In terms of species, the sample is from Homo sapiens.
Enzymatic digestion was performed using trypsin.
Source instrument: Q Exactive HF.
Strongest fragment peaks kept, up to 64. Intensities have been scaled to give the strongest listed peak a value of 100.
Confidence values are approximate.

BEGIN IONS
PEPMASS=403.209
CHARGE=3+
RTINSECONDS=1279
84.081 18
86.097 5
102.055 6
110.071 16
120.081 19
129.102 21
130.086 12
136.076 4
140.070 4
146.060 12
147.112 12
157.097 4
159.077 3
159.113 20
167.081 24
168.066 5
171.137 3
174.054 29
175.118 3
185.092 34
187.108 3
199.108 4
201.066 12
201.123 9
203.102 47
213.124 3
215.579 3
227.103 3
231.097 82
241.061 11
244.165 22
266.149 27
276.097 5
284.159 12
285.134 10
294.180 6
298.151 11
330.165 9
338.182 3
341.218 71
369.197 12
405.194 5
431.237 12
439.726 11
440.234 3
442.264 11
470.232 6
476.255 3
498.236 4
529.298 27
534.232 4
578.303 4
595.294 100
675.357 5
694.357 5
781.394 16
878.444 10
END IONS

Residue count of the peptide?
The peptide has 11 residues.

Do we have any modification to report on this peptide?
Negative.

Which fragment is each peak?
E immonium	102.06
H immonium	110.07
y1	175.12
a2	203.10
b2	231.10
VPS-H2O internal	266.15
VPS internal	284.16
y5 2+	298.15
b3	330.17
y3	369.20
y8 2+	439.73
y4	498.24
y5	595.29
y6	694.36
y7	781.39
y8	878.44

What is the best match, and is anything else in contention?
TEVPSVPEHGR 0.99

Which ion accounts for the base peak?
The signal at m/z 595.294 corresponds to y5, namely the last 5 residues (PEHGR), charge 1+.

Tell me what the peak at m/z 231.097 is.
The annotation at m/z 231.097 is b2, which stands for the first 2 residues (TE), charge 1+.

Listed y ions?
y1, y3, y4, y5, y6, y7 and y8.